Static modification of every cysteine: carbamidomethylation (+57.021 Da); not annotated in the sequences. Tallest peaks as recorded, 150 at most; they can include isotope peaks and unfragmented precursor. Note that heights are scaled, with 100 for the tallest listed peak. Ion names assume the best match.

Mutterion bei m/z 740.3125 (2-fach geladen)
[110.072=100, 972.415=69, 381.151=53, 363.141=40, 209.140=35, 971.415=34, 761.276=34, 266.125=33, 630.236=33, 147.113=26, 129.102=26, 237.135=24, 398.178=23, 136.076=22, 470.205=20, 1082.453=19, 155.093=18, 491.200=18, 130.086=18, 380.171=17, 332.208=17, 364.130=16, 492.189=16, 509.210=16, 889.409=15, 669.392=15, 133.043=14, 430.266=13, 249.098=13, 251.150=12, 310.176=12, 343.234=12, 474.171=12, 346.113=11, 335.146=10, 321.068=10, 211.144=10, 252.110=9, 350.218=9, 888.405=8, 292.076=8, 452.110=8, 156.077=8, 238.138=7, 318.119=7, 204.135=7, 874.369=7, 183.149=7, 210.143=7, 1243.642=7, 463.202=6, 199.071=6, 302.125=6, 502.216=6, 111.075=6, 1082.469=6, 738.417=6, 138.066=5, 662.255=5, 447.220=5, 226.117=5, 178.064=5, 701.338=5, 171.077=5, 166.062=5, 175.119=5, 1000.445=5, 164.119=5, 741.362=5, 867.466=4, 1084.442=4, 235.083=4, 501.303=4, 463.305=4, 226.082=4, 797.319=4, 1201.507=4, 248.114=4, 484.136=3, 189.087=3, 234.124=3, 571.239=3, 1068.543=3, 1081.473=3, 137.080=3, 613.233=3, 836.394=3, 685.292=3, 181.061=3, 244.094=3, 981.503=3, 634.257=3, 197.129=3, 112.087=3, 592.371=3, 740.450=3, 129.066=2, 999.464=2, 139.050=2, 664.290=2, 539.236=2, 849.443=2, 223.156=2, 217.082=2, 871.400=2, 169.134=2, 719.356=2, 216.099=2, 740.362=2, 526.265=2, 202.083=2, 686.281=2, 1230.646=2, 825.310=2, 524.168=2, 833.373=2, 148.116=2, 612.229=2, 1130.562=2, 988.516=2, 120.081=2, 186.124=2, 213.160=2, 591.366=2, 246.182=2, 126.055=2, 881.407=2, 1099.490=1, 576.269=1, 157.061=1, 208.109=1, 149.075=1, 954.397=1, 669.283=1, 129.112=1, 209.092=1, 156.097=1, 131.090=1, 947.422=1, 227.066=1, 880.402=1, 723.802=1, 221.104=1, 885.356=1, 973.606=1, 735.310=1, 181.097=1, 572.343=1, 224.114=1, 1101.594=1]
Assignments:
147.11	y1 +K
310.18	y2 +Y
470.21	y3 +C
630.24	y4 +C
761.28	y5 +M
874.37	y6 +I
971.42	y7 +P
244.09	b2 +EN
381.15	b3 +H
509.21	b4 +Q
719.36	b6 +PI
129.10	y1-H2O
130.09	y1-NH3
612.23	y4-H2O
954.40	y7-NH3
1082.45	y8-NH3
226.08	b2-H2O
227.07	b2-NH3
363.14	b3-H2O
364.13	b3-NH3
491.20	b4-H2O
492.19	b4-NH3
701.34	b6-H2O
216.10	a2
183.15	int. PI-CO
211.14	int. PI
224.11	int. NH-CO
226.12	int. QP
252.11	int. NH
266.13	int. HQ
292.08	int. MC
321.07	int. CC
380.17	int. NHQ
452.11	int. MCC
502.22	int. PIMC
825.31	int. PIMCCY
110.07	imm(H)
133.04	imm(C(cam))
136.08	imm(Y)
111.08	imm(H) isotope
131.09	y1-NH3 isotope
137.08	imm(Y) isotope
148.12	y1 isotope
Putative peptide: ENHQPIMCCYK
Chance of being right: 0.99
PTMs: only the fixed ones; Formula: C61H94N18O19S3; Mass error: -0.0 ppm; Share of listed intensity explained: 53%; Bonds covered: 9 of 10; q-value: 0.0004; Protein match: Cytoplasmic phosphatidylinositol transfer protein 1 (LOC118268998, A0A2H1V1D9); Protein's organism: Spodoptera frugiperda; Neutral mass: 1478.610 Da; Order not shown by the fragments: E1-N2

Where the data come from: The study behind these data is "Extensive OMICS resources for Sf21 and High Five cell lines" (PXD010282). Species listed for the study: Spodoptera frugiperda and Trichoplusia ni. Sample conditions: strain: Sf21; material: cells; extract: tryptic peptides, high pH reversed-phase prefractionated; method: MaxQuant Andromeda peak list, HCD FTMS. Proteins were digested with trypsin. Where isotope peaks gave a fragment's charge, it was converted to its singly charged m/z.